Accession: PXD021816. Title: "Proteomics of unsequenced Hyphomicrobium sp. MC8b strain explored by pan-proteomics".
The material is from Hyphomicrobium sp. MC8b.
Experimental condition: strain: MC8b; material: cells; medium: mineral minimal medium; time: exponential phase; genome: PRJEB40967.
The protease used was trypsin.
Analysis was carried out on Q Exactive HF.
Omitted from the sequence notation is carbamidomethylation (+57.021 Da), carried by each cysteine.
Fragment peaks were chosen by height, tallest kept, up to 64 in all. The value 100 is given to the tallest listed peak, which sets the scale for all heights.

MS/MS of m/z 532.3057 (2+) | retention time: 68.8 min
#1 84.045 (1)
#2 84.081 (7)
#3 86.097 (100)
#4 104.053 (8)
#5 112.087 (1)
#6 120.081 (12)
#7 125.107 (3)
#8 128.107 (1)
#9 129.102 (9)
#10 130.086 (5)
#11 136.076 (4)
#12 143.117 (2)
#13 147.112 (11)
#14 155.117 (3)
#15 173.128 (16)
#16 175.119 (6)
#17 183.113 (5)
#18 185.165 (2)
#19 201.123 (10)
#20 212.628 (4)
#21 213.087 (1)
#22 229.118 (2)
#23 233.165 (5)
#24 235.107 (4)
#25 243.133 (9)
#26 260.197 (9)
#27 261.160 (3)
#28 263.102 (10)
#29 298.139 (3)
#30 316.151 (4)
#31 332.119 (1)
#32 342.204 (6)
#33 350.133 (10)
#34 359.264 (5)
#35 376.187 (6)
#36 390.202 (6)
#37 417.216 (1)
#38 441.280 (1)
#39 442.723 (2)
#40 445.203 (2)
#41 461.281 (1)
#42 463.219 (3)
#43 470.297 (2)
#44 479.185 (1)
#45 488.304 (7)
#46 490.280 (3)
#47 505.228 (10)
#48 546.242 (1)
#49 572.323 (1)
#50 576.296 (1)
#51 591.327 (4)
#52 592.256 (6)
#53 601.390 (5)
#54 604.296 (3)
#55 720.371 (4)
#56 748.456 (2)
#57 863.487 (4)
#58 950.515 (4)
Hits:
* LSDFIEVIK	firm, 99%
Chemical formula: C50H82N10O15
Mass error: +0.7 ppm
Matched peaks:
#1 84.045 (1) imm(E-H2O)
#2 84.081 (7) imm(K-NH3)
#3 86.097 (100) imm(L/I)
#4 104.053 (8) ?
#5 112.087 (1) ?
#6 120.081 (12) imm(F)
#7 125.107 (3) ?
#8 128.107 (1) ?
#9 129.102 (9) y1-H2O
#10 130.086 (5) y1-NH3
#11 136.076 (4) ?
#12 143.117 (2) ?
#13 147.112 (11) y1
#14 155.117 (3) ?
#15 173.128 (16) a2
#16 175.119 (6) ?
#17 183.113 (5) b2-H2O
#18 185.165 (2) ?
#19 201.123 (10) b2
#20 212.628 (4) ?
#21 213.087 (1) ?
#22 229.118 (2) EV internal
#23 233.165 (5) FI-CO internal
#24 235.107 (4) DF-CO internal
#25 243.133 (9) IE internal
#26 260.197 (9) y2
#27 261.160 (3) FI internal
#28 263.102 (10) DF internal
#29 298.139 (3) b3-H2O
#30 316.151 (4) b3
#31 332.119 (1) ?
#32 342.204 (6) ?
#33 350.133 (10) SDF internal
#34 359.264 (5) y3
#35 376.187 (6) DFI internal
#36 390.202 (6) FIE internal
#37 417.216 (1) ?
#38 441.280 (1) ?
#39 442.723 (2) ?
#40 445.203 (2) b4-H2O
#41 461.281 (1) ?
#42 463.219 (3) b4
#43 470.297 (2) y4-H2O
#44 479.185 (1) ?
#45 488.304 (7) y4
#46 490.280 (3) ?
#47 505.228 (10) DFIE internal
#48 546.242 (1) ?
#49 572.323 (1) ?
#50 576.296 (1) b5
#51 591.327 (4) ?
#52 592.256 (6) ?
#53 601.390 (5) y5
#54 604.296 (3) ?
#55 720.371 (4) ?
#56 748.456 (2) y6
#57 863.487 (4) y7
#58 950.515 (4) y8
Looks chimeric with: NKVVMMAVETMIAR, 3+, precursor 531.62. Ions: y1 175.12, b4 441.28, y4 490.28, b5 572.32, y5 591.33, y6 720.37